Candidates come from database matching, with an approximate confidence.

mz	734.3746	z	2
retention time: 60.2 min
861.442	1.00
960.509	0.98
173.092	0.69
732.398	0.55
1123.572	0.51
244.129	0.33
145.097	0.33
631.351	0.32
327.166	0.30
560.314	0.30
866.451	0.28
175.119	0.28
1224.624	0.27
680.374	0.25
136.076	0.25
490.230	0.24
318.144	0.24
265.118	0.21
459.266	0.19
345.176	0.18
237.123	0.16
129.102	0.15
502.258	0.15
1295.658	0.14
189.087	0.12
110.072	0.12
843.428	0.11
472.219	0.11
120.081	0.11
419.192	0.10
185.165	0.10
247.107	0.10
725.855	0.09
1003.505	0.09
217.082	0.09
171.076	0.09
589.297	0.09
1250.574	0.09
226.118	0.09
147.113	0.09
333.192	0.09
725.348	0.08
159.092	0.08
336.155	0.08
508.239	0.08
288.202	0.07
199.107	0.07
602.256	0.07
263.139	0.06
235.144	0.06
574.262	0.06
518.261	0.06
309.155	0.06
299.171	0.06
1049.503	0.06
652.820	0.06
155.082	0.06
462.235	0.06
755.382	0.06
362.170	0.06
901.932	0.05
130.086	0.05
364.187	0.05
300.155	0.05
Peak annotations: 136.076 is immonium Y | 145.097 is a2 | 155.082 is b2-H2O | 173.092 is b2 | 175.119 is y1 | 226.118 is b3-H2O | 235.144 is int YV-CO | 237.123 is int TY-CO | 244.129 is b3 | 247.107 is int TY-H2O | 263.139 is int YV | 265.118 is int TY | 288.202 is y2 | 318.144 is int ATY-H2O | 327.166 is b4-H2O | 336.155 is int ATY | 345.176 is b4 | 364.187 is int TYV | 459.266 is y4 | 490.230 is b5-H2O | 508.239 is b5 | 560.314 is y5 | 589.297 is b6-H2O | 631.351 is y6 | 725.855 is precursor-NH3^2 | 732.398 is y7 | 843.428 is y8-H2O | 861.442 is y8 | 960.509 is y9 | 1123.572 is y10 | 1224.624 is y11 | 1295.658 is y12
Rank 1: TAATYVETATGNIR
Conf.: 99%
Also possible: none in contention
Monoisotopic mass: 1466.7365 Da | Mass error: -1.3 ppm | Intensity explained: 74% | Backbone bonds with an ion: 11 of 13 | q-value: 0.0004 | Measured neutral mass: 1466.735 Da

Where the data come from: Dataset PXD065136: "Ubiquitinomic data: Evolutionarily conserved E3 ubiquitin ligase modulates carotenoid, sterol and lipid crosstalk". Sample species: Phaffia rhodozyma. Conditions of this sample: strain: CBS 6938; material: cells; time: 12 h culture; extract: K-ε-GG ubiquitin remnant peptide enrichment. The protease used was trypsin. Acquired on Q Exactive HF-X with HCD.